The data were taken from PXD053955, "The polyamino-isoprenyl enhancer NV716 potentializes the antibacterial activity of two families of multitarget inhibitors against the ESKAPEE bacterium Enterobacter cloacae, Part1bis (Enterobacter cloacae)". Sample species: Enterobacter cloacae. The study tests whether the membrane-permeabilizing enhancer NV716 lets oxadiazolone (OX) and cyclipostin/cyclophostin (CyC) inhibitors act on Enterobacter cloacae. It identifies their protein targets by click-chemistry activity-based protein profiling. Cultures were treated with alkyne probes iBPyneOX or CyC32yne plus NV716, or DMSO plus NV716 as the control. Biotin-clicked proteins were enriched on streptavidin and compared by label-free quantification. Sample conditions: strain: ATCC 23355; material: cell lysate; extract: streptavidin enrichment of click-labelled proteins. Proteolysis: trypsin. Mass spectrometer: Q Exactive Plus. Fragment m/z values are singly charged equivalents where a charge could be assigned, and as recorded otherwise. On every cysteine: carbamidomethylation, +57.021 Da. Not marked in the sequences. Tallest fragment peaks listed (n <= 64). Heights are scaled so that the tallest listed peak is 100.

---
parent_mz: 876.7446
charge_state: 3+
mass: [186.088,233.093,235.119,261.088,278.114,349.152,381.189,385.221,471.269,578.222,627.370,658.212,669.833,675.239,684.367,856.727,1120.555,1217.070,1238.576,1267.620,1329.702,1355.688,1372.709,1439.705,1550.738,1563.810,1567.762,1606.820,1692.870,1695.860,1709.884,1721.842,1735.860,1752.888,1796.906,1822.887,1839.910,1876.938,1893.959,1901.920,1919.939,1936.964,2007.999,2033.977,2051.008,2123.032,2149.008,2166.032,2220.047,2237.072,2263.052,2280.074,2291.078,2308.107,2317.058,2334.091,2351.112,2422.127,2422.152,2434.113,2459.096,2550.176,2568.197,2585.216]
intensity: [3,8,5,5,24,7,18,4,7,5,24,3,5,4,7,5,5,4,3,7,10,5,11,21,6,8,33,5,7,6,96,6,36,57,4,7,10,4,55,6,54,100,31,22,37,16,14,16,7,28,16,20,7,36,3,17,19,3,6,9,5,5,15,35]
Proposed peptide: YNANDNPTK[Carbamyl]QTAFSQYDRPQAR - 50% or none of these - 50%
Neutral mass: 2627.212 Da
Fragment ions: 186.088 = internal NA | 261.088 = b2-NH3 | 278.114 = b2 | 349.152 = b3 | 471.269 = y4 | 578.222 = b5 | 627.370 = y5 | 669.833 = y11++ | 675.239 = b6-NH3 | 1120.555 = y9 | 1267.620 = y10 | 1439.705 = y12 | 1550.738 = y13-NH3 | 1567.762 = y13 | 1721.842 = y14-NH3 | 1822.887 = y15-NH3 | 1839.910 = y15 | 1919.939 = y16-NH3 | 1936.964 = y16 | 2033.977 = y17-NH3 | 2051.008 = y17 | 2149.008 = y18-NH3 | 2166.032 = y18 | 2263.052 = y19-NH3 | 2280.074 = y19 | 2334.091 = y20-NH3 | 2351.112 = y20